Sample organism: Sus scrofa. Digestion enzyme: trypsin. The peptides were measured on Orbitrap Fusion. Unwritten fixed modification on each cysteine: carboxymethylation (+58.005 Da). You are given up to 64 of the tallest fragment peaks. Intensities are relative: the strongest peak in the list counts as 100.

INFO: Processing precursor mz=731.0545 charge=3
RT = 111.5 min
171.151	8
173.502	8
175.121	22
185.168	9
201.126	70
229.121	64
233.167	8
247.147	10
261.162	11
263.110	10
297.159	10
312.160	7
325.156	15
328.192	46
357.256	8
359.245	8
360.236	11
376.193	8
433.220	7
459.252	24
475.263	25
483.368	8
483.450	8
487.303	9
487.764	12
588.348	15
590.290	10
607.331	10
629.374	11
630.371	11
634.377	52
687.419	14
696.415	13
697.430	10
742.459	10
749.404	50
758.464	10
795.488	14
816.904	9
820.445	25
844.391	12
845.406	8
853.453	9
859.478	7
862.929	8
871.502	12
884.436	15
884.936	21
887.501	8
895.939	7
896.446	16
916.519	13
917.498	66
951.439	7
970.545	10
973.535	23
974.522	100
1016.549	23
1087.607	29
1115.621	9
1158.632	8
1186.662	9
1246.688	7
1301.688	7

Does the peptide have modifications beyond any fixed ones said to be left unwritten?
Yes, this peptide carries deamidation on N16.

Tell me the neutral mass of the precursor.
It is 2190.142 Da, since (m/z − 1.00728) × 3 gives that value.

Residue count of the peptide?
Residues: 21.

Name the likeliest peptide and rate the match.
DIVFLVDGSSALGPAN[Deamidated]FQAIR
Conf.: 0.99

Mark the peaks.
ion	m/z
y1+	175.121
y3+	359.245
y4+	487.303
y5+	634.377
y6+	749.404
y7+	820.445
y8+	917.498
y8++	459.252
y9+	974.522
y9++	487.764
y10+	1087.607
b2+	229.121
b3+	328.192
b4+	475.263
b5+	588.348
b6+	687.419
b8+	859.478
a2+	201.126
internal-FL-CO	233.167
internal-VF	247.147
internal-FL	261.162
internal-IVF	360.236

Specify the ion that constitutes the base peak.
The peak at m/z 974.522 belongs to y9+, i.e. the last 9 residues (GPANFQAIR), charge 1+.

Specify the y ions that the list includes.
y1, y3, y4, y5, y6, y7, y8, y9 and y10.